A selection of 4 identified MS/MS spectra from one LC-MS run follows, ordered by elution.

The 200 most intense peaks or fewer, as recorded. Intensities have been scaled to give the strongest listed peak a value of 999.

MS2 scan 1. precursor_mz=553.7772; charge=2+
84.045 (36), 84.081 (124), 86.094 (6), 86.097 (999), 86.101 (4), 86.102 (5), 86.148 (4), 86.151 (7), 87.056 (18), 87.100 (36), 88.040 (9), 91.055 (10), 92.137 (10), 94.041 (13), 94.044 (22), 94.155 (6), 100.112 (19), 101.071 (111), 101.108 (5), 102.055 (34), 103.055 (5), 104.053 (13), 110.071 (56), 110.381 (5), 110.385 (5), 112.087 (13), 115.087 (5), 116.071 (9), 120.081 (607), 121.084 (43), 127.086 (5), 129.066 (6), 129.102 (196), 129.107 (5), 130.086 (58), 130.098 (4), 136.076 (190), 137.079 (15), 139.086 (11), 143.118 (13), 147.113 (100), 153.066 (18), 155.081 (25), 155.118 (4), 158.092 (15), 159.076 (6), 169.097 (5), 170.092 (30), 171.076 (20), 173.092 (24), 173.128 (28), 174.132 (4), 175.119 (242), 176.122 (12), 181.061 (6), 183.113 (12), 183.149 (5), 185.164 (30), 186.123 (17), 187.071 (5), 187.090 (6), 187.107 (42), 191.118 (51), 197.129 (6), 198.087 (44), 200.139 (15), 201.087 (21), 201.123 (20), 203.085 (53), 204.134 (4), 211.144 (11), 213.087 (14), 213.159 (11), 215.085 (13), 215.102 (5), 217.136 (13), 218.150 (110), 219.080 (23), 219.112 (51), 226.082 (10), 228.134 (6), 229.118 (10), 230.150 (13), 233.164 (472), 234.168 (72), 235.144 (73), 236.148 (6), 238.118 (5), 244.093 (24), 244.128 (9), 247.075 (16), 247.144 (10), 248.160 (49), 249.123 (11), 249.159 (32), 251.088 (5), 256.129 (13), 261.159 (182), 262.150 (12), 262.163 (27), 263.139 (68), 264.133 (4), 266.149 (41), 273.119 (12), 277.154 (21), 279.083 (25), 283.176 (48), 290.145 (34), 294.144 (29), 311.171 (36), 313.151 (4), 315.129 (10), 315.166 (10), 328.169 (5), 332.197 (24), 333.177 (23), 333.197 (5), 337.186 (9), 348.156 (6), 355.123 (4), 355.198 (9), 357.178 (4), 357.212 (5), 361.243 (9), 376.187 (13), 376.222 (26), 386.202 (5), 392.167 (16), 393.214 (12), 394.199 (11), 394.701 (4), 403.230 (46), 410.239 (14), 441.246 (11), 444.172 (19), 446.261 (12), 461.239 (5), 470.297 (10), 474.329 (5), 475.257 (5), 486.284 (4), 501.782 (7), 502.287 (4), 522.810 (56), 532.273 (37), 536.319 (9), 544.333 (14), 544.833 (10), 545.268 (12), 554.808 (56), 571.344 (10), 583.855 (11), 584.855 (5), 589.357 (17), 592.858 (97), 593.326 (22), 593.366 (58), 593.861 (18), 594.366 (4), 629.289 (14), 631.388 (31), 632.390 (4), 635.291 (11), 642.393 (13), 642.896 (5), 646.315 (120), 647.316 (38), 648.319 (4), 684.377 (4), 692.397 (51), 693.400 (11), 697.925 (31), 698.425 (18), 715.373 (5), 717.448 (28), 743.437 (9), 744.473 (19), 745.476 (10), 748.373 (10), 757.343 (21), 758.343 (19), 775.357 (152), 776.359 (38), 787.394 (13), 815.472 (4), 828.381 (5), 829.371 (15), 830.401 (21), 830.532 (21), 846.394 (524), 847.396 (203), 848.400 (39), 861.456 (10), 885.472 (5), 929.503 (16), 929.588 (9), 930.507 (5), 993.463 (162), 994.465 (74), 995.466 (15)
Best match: IFAENEIDR [0.99]
Formula: C48H75N13O17 | Calculated monoisotopic mass: 1105.5404 Da | Observed mass: 1105.540 Da
Peaks accounted for:
- y1, 175.119
- y2, 290.145
- y3, 403.230
- y4, 532.273
- y5, 646.315
- y6, 775.357
- y7, 846.394
- y8, 993.463
- b2, 261.159
- b3, 332.197
- b4, 461.239
- y1-NH3, 158.092
- y2-NH3, 273.119
- y3-NH3, 386.202
- y5-NH3, 629.289
- y6-H2O, 757.343
- y7-H2O, 828.381
- y7-NH3, 829.371
- a2, 233.164
- p-NH3^2, 545.268
- AE-CO internal, 173.092
- FA-CO internal, 191.118
- AE internal, 201.087
- ID-CO internal, 201.123
- FA internal, 219.112
- EN-H2O internal, 226.082
- ID internal, 229.118
- EN internal, 244.093
- AEN internal, 315.129
- FAE internal, 348.156
- NEI internal, 357.178
- AENE internal, 444.172
- Imm-E-H2O, 84.045
- Imm-L/I, 86.097
- Imm-N, 87.056
- Imm-D, 88.040
- Imm-E, 102.055
- Imm-R-NH3, 112.087
- Imm-F, 120.081
- Imm-F isotope, 121.084
- y1 isotope, 176.122
- a2 isotope, 234.168
- b2 isotope, 262.163
- b3 isotope, 333.197
- y5 isotope, 647.316
- y5 2nd isotope, 648.319
- y6-H2O isotope, 758.343
- y6 isotope, 776.359
- y7 isotope, 847.396
- y7 2nd isotope, 848.400
- y8 isotope, 994.465
- y8 2nd isotope, 995.466

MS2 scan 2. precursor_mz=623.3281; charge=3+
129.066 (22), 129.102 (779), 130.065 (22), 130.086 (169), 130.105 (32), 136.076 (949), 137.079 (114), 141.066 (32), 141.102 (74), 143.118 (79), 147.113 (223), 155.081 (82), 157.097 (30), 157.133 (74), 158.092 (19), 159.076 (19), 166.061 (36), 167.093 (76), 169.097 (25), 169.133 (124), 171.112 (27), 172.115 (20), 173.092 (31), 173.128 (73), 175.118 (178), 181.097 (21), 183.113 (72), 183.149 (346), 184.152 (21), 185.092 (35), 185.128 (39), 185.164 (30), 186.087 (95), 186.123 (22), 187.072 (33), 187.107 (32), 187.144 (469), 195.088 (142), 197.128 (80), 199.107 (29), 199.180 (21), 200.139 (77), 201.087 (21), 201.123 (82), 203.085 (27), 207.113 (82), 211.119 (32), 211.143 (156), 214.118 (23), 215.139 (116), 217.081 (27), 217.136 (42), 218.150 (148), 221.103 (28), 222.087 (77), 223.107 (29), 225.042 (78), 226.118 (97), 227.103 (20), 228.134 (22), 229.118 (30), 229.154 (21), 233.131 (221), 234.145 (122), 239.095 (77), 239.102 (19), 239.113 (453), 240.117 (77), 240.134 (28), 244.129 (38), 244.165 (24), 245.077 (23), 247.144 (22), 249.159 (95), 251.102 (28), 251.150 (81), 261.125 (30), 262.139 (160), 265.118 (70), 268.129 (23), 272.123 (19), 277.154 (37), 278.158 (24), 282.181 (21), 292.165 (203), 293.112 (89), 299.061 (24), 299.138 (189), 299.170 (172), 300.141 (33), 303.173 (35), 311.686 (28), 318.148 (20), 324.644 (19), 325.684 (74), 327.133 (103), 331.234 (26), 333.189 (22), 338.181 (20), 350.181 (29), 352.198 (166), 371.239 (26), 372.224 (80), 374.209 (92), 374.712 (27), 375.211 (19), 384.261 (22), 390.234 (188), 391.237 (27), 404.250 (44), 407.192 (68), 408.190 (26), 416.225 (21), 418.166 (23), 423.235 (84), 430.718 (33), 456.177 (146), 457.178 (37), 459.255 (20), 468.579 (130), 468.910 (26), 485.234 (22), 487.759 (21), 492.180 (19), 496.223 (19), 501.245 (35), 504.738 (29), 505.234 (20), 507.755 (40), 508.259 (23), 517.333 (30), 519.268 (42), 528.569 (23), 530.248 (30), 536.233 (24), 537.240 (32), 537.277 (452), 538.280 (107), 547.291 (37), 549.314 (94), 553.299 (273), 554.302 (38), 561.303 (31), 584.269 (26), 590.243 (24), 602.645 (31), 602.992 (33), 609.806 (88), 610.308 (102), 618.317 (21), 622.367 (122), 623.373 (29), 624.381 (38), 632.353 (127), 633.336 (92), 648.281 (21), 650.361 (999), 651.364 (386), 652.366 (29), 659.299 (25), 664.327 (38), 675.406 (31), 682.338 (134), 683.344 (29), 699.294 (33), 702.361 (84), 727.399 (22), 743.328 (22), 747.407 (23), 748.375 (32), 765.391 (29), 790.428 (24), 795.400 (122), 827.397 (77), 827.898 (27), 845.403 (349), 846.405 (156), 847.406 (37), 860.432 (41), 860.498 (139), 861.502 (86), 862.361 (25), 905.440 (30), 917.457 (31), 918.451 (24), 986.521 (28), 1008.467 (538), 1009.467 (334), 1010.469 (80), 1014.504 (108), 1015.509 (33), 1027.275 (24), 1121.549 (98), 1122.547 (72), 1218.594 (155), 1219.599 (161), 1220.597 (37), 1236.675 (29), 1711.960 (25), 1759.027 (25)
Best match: THLANLPIYYEYKDK [0.99]
Formula: C88H130N20O25 | Calculated monoisotopic mass: 1866.9516 Da | From protein: ABC transporter, solute-binding protein (RIL182_01586, C7G847) | Location: 250-264 | Observed mass: 1866.962 Da
Peaks accounted for:
- y1, 147.113
- y2, 262.139
- y3, 390.234
- y4, 553.299
- y4^2, 277.154
- y5, 682.338
- y6, 845.403
- y7, 1008.467
- y7^2, 504.738
- y8, 1121.549
- y9, 1218.594
- y9^2, 609.806
- b2, 239.113
- b3, 352.198
- b4, 423.235
- b5, 537.277
- b6, 650.361
- b6^2, 325.684
- b7, 747.407
- b7^2, 374.209
- b8, 860.498
- y1-H2O, 129.102
- y1-NH3, 130.086
- y2-H2O, 244.129
- y3-H2O, 372.224
- y3-NH3^2, 187.107
- y5-H2O, 664.327
- y6-H2O, 827.397
- y7-NH3^2, 496.223
- b2-H2O, 221.103
- b5-H2O, 519.268
- b6-H2O, 632.353
- b6-NH3, 633.336
- b13-NH3^2, 795.400
- a2, 211.119
- a6, 622.367
- LA-CO internal, 157.133
- AN-CO internal, 158.092
- LP-CO internal, 183.149
- LA internal, 185.128
- AN internal, 186.087
- NL-CO internal, 200.139
- LP internal, 211.143
- NL internal, 228.134
- HL internal, 251.150
- YE-CO internal, 265.118
- YK internal, 292.165
- YE internal, 293.112
- YY-CO internal, 299.138
- LAN internal, 299.170
- YY internal, 327.133
- YKD internal, 407.192
- YYE internal, 456.177
- EYKD internal, 536.233
- YEYK internal, 584.269
- Imm-Y, 136.076
- y1-H2O isotope, 130.105
- Imm-Y isotope, 137.079
- LP-CO internal isotope, 184.152
- b2 isotope, 240.117
- YY-CO internal isotope, 300.141
- b7^2 isotope, 374.712
- b7^2 2nd isotope, 375.211
- y3 isotope, 391.237
- YYE internal isotope, 457.178
- b5 isotope, 538.280
- y4 isotope, 554.302
- y9^2 isotope, 610.308
- a6 isotope, 623.373
- b6 isotope, 651.364
- b6 2nd isotope, 652.366
- y5 isotope, 683.344
- y6 isotope, 846.405
- y6 2nd isotope, 847.406
- b8 isotope, 861.502
- y7 isotope, 1009.467
- y7 2nd isotope, 1010.469
- y8 isotope, 1122.547
- y9 isotope, 1219.599
- y9 2nd isotope, 1220.597

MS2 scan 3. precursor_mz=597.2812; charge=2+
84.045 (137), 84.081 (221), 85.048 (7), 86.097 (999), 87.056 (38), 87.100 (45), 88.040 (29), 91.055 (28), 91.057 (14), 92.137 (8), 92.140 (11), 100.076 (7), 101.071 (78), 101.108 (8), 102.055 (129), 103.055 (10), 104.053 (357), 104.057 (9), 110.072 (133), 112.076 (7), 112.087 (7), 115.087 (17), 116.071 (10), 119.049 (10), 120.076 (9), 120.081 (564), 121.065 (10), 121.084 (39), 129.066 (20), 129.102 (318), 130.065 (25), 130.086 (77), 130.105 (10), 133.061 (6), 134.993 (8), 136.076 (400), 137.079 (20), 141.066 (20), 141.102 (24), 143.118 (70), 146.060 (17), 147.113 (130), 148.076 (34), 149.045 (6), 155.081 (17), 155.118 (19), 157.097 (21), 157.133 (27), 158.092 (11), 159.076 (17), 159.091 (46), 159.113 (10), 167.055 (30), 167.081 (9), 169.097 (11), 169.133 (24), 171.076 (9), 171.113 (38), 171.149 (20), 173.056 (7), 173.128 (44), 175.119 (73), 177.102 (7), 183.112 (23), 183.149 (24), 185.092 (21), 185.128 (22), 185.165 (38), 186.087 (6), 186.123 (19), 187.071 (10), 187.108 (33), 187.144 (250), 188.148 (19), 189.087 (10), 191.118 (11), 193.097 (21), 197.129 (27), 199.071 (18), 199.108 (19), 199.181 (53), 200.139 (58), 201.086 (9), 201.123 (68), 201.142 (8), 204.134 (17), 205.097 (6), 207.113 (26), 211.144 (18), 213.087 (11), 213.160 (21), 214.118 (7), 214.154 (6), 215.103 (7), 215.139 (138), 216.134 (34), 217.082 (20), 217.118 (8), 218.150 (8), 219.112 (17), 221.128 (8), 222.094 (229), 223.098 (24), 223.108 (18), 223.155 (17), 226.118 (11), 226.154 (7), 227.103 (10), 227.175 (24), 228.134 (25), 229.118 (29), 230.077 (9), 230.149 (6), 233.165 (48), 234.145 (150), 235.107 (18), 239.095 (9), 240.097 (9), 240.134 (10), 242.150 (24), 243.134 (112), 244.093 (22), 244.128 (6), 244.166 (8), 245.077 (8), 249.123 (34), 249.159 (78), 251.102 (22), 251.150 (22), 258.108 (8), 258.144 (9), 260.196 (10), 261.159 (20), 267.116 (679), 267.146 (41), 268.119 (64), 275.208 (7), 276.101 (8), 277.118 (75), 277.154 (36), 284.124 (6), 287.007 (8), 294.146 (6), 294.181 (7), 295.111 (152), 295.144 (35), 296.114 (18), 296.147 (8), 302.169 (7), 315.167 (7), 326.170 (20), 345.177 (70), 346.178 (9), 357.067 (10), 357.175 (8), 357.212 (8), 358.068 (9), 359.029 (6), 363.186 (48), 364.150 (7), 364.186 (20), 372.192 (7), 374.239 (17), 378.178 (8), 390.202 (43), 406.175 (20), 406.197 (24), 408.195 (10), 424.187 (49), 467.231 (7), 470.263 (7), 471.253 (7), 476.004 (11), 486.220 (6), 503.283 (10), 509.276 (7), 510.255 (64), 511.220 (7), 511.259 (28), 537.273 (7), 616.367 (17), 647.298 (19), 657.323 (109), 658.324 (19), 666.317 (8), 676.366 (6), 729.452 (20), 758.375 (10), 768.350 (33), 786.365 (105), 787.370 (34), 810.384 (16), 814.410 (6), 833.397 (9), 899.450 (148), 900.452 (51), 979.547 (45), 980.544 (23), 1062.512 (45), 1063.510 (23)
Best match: MYLEFFESK [0.99]
Formula: C57H80N10O16S | Calculated monoisotopic mass: 1192.5474 Da | Observed mass: 1192.548 Da
Peaks accounted for:
- y1, 147.113
- y2, 234.145
- y3, 363.186
- y4, 510.255
- y5, 657.323
- y6, 786.365
- y7, 899.450
- y8, 1062.512
- b2, 295.111
- b3, 408.195
- y1-H2O, 129.102
- y1-NH3, 130.086
- y2-H2O, 216.134
- y2-NH3, 217.118
- y3-H2O, 345.177
- y6-H2O, 768.350
- a2, 267.116
- ES-CO internal, 189.087
- ES-H2O internal, 199.071
- LE-CO internal, 215.139
- ES internal, 217.082
- LE internal, 243.134
- EF-CO internal, 249.123
- YL-CO internal, 249.159
- FF-CO internal, 267.146
- EF internal, 277.118
- YL internal, 277.154
- FF internal, 295.144
- FES internal, 364.150
- LEF-H2O internal, 372.192
- LEF internal, 390.202
- EFF-H2O internal, 406.175
- YLE internal, 406.197
- EFF internal, 424.187
- FFES internal, 511.220
- LEFF internal, 537.273
- Imm-E-H2O, 84.045
- Imm-K-NH3, 84.081
- Imm-L/I, 86.097
- Imm-K, 101.108
- Imm-E, 102.055
- Imm-M, 104.053
- Imm-F, 120.081
- Imm-Y, 136.076
- Imm-E-H2O isotope, 85.048
- Imm-L/I isotope, 87.100
- Imm-F isotope, 121.084
- y1-H2O isotope, 130.105
- Imm-Y isotope, 137.079
- a2 isotope, 268.119
- b2 isotope, 296.114
- FF internal isotope, 296.147
- y3-H2O isotope, 346.178
- y3 isotope, 364.186
- y4 isotope, 511.259
- y5 isotope, 658.324
- y6 isotope, 787.370
- y7 isotope, 900.452
- y8 isotope, 1063.510

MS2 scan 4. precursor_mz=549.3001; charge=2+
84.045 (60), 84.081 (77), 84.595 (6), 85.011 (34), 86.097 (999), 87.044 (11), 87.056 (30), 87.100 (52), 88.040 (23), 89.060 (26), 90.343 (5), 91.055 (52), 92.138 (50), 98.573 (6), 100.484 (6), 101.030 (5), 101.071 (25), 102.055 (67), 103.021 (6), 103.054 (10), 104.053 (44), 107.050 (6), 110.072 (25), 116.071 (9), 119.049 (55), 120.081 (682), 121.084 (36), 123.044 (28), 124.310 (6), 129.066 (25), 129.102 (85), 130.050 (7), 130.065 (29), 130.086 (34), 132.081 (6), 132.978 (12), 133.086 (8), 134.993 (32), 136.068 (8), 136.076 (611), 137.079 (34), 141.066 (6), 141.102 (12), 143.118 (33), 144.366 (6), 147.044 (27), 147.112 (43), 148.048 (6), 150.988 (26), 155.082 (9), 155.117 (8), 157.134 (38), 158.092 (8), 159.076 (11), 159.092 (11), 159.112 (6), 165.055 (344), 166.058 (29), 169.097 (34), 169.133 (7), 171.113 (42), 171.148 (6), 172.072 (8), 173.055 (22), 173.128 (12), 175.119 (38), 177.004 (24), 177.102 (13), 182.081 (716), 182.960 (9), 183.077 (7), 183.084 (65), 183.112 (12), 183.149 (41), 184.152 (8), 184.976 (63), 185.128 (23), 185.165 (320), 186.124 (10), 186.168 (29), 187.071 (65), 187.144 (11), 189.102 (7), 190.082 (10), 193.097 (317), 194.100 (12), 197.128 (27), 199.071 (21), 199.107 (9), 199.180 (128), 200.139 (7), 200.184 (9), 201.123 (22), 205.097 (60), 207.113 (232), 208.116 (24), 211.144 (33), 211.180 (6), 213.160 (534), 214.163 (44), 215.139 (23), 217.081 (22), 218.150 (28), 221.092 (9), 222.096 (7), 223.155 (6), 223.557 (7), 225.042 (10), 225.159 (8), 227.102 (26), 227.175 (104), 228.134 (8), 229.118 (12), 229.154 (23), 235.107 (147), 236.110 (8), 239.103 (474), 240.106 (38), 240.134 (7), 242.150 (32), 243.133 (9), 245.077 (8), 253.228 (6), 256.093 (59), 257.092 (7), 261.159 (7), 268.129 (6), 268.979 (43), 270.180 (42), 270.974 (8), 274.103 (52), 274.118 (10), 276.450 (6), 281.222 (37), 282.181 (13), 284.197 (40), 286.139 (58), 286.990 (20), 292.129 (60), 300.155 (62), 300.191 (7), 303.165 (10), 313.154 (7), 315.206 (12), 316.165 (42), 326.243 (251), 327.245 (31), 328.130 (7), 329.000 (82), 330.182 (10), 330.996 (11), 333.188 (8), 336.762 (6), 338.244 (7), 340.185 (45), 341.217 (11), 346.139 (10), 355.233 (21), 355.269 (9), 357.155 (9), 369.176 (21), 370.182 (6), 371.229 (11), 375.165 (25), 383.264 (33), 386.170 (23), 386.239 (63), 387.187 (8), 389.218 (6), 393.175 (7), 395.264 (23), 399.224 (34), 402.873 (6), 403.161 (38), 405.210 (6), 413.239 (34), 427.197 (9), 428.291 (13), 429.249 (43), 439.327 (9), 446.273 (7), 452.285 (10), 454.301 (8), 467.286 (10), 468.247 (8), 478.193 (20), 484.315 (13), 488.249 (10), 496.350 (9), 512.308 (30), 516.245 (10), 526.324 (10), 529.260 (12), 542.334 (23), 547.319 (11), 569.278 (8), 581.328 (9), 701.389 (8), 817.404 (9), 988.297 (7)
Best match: VLLIGESFGY [0.95]
Formula: C53H80N10O15 | Calculated monoisotopic mass: 1096.5805 Da | From protein: LUD domain-containing protein (RIL182_01604, C7G828) | Location: 204-213 | Observed mass: 1096.586 Da
Peaks accounted for:
- y1, 182.081
- y2, 239.103
- y3, 386.170
- b2, 213.160
- b3, 326.243
- b4, 439.327
- b5, 496.350
- y2-H2O, 221.092
- a2, 185.165
- IG-CO internal, 143.118
- GE-CO internal, 159.076
- IG internal, 171.113
- FG-CO internal, 177.102
- GE internal, 187.071
- ES-H2O internal, 199.071
- LL-CO internal, 199.180
- FG internal, 205.097
- SF-CO internal, 207.113
- ES internal, 217.081
- LL internal, 227.175
- SF internal, 235.107
- GES-H2O internal, 256.093
- GES internal, 274.103
- SFG-H2O internal, 274.118
- LIG internal, 284.197
- SFG internal, 292.129
- IGE internal, 300.155
- IGES internal, 387.187
- LIGE internal, 413.239
- Imm-E-H2O, 84.045
- Imm-L/I, 86.097
- Imm-E, 102.055
- Imm-F, 120.081
- Imm-Y, 136.076
- Imm-L/I isotope, 87.100
- Imm-F isotope, 121.084
- Imm-Y isotope, 137.079
- y1 isotope, 183.084
- a2 isotope, 186.168
- LL-CO internal isotope, 200.184
- SF-CO internal isotope, 208.116
- b2 isotope, 214.163
- SF internal isotope, 236.110
- y2 isotope, 240.106
- b3 isotope, 327.245

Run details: Organism of origin: Roseburia intestinalis L1-82. The study asks how the gut Firmicute Roseburia intestinalis degrades dietary β-mannans. Cultures grown on YCFA with glucose or acetylated galactoglucomannan (AcGGM) as sole carbon source were compared by label-free proteomics of gel-fractionated proteins. Mid-exponential cultures; bead-beating lysis, TCA precipitation, SDS-PAGE cut into five slices, in-gel tryptic digestion, C18 ZipTip desalting; nanoLC-MS/MS on Q Exactive; MaxQuant label-free quantification. The sample: strain: L1-82; genome: PRJNA30005; medium: YCFA with 0.5% glucose; time: mid-exponential phase. Proteolysis: trypsin. The instrument was Q Exactive, and the fragmentation method was HCD.